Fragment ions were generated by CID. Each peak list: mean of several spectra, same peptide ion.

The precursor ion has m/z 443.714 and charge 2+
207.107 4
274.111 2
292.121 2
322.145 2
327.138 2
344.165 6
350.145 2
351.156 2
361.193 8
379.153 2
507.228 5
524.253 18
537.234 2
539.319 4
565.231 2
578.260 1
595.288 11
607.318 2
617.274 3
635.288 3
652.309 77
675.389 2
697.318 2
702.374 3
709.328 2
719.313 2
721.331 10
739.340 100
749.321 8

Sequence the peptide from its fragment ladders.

With m/z 443.714 and charge 2+, the precursor has a neutral mass of 885.413 Da.

Reading from the C-terminal end, the y series starts at water plus a proton (19.018):
y2 361.193: +342.175 = possibly R + W
y3 524.253: +163.060 = Y
y4 595.288: +71.035 = A
y5 652.309: +57.021 = G
y6 739.340: +87.031 = S
Whole peptide (MH+) minus the last y ion: 147.08 = F

What the steps support is FSGAY(342.175 Da); they leave the rest open.

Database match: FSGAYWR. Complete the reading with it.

342.175 = WR (calculated 342.180)
Peptide mass: 885.413 Da (calculated).

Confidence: 99%
Marked peaks:
361.193 y2
524.253 y3
595.288 y4
652.309 y5
739.340 y6
292.121 b3
344.165 y2-NH3
507.228 y3-NH3
578.260 y4-NH3
635.288 y5-NH3
721.331 y6-H2O
274.111 b3-H2O
207.107 a2
322.145 int. YW-CO
350.145 int. YW
379.153 int. SGAY